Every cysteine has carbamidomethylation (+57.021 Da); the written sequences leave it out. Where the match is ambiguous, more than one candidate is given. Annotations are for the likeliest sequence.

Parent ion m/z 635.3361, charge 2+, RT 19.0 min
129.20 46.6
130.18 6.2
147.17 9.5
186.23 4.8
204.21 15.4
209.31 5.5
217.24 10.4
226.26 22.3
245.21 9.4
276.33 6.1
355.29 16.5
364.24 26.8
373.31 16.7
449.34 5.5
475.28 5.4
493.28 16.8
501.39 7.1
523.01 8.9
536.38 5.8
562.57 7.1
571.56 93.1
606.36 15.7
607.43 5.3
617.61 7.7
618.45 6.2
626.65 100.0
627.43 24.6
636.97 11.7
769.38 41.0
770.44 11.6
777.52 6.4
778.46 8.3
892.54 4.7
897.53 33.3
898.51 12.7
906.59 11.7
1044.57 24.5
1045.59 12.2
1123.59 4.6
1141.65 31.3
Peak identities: none
What it could be:
1. KPFKYIECGK (60%)

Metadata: Fragmentation by HCD. Material: synthetic peptides.